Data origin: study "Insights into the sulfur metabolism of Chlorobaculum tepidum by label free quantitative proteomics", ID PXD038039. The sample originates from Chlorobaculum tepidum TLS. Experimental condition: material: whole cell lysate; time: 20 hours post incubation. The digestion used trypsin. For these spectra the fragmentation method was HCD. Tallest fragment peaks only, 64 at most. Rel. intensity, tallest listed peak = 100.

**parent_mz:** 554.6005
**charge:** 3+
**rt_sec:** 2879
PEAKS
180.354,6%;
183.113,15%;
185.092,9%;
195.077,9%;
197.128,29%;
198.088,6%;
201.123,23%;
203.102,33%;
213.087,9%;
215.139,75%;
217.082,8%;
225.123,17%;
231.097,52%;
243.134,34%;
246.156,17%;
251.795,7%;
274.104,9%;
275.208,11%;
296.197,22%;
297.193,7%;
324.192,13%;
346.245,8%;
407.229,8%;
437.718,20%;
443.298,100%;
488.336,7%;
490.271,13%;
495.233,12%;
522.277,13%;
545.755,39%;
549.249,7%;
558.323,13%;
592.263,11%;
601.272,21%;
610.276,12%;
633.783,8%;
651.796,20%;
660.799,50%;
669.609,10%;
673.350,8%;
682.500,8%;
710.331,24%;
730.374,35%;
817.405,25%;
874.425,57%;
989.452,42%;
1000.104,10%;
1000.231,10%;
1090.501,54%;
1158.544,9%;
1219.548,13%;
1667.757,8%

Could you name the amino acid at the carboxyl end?
K, that is, lysine.

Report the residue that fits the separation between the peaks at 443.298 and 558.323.
The gap comes to 115.025. The residue that fits is aspartate (D), residue mass 115.027.

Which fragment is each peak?
y2 +KK at 275.208, y3 +A at 346.245, y4 +P at 443.298, y5 +D at 558.323, y7 +GD at 730.374, y8 +S at 817.405, y9 +G at 874.425, y9(2+) at 437.718, y10(2+) +D at 495.233, y11 +T at 1090.501, y11(2+) at 545.755, y12 +E at 1219.548, y12(2+) at 610.276, y13(2+) +T at 660.799, y14(2+) +V at 710.331, b2 +EL at 243.134, b10 at 989.452, y12-H2O(2+) at 601.272, y13-H2O(2+) at 651.796, b2-H2O at 225.123, b3-H2O at 324.192, a2 at 215.139, int VT-H2O at 183.113, int DP-CO at 185.092, int VT at 201.123, int TE-CO at 203.102, int DP at 213.087, int TD at 217.082, int TE at 231.097, int TDG at 274.104, int PAK at 297.193

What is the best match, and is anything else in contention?
ELVTETDGSGDDPAKK
Probability correct: 0.99

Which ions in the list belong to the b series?
b2 and b10.